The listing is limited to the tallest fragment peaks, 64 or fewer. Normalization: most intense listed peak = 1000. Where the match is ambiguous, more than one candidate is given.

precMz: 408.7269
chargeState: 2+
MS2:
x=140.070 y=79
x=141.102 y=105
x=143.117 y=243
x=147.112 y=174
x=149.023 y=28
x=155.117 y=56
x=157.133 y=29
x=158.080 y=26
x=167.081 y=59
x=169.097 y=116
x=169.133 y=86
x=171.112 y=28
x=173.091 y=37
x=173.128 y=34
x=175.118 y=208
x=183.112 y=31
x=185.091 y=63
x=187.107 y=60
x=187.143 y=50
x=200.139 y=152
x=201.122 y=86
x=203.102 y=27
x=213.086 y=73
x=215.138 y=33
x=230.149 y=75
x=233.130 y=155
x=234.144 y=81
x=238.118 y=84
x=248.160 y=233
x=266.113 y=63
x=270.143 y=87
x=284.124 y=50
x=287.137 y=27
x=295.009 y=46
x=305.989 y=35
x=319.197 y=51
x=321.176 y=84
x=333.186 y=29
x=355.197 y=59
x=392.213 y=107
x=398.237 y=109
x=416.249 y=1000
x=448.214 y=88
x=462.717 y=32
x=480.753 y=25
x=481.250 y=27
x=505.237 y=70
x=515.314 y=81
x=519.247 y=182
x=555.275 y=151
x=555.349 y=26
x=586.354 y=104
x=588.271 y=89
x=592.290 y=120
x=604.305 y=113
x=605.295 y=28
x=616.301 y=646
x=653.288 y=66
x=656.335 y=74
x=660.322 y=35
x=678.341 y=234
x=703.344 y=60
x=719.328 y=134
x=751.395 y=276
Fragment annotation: y1 +K 147.112, y2 +T 248.160, y3 +A 319.197, y4 +P 416.249, y5 +V 515.314, y6 +A 586.354, y2-18 230.149, y4-18 398.237, b2-18 213.086, b3-18 284.124, a2 203.102, int(PAT) 270.143
Putative IDs: {"ETAVPATK": "very high, 99%"}
Precursor mass error: +0.4 ppm; Intensity explained: 30%; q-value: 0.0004; Taxon: Homo sapiens

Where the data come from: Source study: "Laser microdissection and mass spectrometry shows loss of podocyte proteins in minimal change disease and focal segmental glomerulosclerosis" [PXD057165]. The sample comes from Homo sapiens. Experimental condition: material: kidney glomeruli (laser-microdissected, FFPE biopsy); clinical group: control (time zero kidney transplant). The proteins underwent trypsin digestion. Data were collected on Q Exactive.